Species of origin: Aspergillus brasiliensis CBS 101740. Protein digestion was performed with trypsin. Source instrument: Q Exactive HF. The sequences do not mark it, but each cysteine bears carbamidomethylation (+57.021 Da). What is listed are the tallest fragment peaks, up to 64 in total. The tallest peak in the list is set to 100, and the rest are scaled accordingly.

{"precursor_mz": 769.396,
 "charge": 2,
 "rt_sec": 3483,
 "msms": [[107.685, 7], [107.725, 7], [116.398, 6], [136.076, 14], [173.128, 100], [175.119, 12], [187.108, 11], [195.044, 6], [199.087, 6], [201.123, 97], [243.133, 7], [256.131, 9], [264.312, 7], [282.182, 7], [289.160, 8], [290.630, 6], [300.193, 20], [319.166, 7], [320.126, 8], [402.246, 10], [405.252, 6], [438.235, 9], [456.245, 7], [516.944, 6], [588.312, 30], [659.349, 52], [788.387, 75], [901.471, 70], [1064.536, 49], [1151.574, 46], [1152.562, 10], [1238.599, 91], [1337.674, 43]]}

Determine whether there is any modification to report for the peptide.
None.

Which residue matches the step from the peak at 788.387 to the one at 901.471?
The interval measures 113.084 and matches leucine or isoleucine (L/I), residue mass 113.084.

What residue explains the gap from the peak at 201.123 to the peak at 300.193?
The observed gap, 99.070, agrees with the residue mass of valine (V), 99.068.

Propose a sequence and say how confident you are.
SIVSSYIEAGEINR (0.99)

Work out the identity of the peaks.
136.076,imm Y
173.128,a2
175.119,y1
187.108,int(VS)
201.123,b2
243.133,int(IE)
282.182,b3-H2O
289.160,y2
300.193,b3
402.246,y3
456.245,b5-H2O
588.312,y5
659.349,y6
788.387,y7
901.471,y8
1064.536,y9
1151.574,y10
1238.599,y11
1337.674,y12

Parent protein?
Nephrocystin 3-like N-terminal domain-containing protein (ASPBRDRAFT_211648, A0A1L9U3L0), residues 1533 to 1546.

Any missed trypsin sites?
It has none.

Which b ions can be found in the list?
b2 and b3.

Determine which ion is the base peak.
Assignment for m/z 173.128: a2, i.e. the first 2 residues (SI), charge 1+, minus CO.